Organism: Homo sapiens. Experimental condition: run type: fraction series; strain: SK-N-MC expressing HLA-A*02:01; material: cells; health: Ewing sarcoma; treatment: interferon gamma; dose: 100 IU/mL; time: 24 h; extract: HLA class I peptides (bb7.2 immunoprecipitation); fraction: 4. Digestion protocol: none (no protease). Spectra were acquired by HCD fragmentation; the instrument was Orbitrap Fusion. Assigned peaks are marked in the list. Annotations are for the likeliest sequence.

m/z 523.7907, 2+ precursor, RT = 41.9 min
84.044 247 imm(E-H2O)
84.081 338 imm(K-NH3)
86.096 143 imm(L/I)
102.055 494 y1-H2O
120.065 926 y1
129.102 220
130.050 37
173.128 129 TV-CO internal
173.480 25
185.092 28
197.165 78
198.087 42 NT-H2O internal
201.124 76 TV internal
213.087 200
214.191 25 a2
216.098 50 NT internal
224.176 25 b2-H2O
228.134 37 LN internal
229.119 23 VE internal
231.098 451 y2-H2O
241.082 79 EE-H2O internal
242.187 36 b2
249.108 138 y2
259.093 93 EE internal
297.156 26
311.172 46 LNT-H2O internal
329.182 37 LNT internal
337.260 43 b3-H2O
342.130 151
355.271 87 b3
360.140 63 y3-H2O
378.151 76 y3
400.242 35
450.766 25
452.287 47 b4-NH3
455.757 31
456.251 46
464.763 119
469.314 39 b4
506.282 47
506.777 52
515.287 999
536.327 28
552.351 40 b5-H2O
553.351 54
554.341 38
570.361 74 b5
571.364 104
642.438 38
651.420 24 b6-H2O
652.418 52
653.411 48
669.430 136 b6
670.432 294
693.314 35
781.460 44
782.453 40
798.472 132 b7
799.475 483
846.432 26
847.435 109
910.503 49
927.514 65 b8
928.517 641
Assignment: KLLNTVEET
Reliability: near certain, 99%
Mods: none
Molecular formula: C45H79N11O17
Theoretical neutral mass: 1045.5655 Da
Intensity explained: 50%
Cleavages seen: 7 of 8
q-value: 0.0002
Source protein: Kinesin-like protein KIF11 (KIF11, P52732)
Taxon: Homo sapiens
Neutral mass: 1045.567 Da